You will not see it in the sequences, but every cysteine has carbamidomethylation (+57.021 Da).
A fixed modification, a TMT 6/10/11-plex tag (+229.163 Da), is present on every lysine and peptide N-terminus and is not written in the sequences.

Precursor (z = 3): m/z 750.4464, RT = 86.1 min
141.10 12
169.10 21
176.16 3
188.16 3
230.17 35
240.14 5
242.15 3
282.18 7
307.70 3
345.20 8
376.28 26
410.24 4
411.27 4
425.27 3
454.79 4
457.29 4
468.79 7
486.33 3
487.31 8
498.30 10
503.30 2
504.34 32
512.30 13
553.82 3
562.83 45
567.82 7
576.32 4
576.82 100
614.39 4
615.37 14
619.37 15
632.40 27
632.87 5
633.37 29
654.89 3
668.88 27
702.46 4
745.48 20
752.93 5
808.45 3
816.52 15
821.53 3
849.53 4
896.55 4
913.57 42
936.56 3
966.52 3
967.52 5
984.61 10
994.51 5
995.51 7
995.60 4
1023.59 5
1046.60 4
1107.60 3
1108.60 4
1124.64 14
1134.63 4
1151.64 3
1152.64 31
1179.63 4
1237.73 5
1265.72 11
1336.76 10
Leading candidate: DKFSSEIAPALQQK, very strong, 99%
Calculated monoisotopic mass: 2248.3036 Da
Error: +6.1 ppm
Explained intensity: 81%
Bonds covered: 13 of 13
Protein's organism: Desulfitobacterium hafniense
Observed mass: 2248.317 Da
Order not fixed by the main ion series: none
Labelled peaks: 141.10 -> internal AP-CO, 169.10 -> internal AP, 230.17 -> whole tag, 240.14 -> internal APA, 242.15 -> internal LQ, 282.18 -> internal IAP, 345.20 -> b1, 376.28 -> y1, 410.24 -> internal PALQ, 425.27 -> b3++, 457.29 -> y6++, 468.79 -> b4++, 486.33 -> y2-H2O, 487.31 -> y2-NH3, 503.30 -> b5-H2O++, 504.34 -> y2, 512.30 -> b5++, 567.82 -> b6-H2O++, 576.82 -> b6++, 614.39 -> y3-H2O, 615.37 -> y3-NH3, 632.40 -> y3, 633.37 -> b7++, 668.88 -> b8++, 702.46 -> b2, 745.48 -> y4, 752.93 -> b10++, 816.52 -> y5, 821.53 -> a3, 849.53 -> b3, 896.55 -> y6-NH3, 913.57 -> y6, 936.56 -> b4, 984.61 -> y7, 995.60 -> a5, 1023.59 -> b5, 1124.64 -> a6, 1134.63 -> b6-H2O, 1152.64 -> b6, 1237.73 -> a7, 1265.72 -> b7, 1336.76 -> b8

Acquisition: The analysed material came from Desulfitobacterium hafniense DCB-2. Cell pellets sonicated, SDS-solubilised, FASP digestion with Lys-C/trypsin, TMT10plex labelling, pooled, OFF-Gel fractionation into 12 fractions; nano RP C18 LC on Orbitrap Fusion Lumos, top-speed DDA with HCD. Sample details: strain: DCB-2; material: cells; extract: OFF-Gel peptide fraction; fraction: 07. Proteins were digested with trypsin. Spectra from Orbitrap Fusion Lumos, fragmentation method HCD.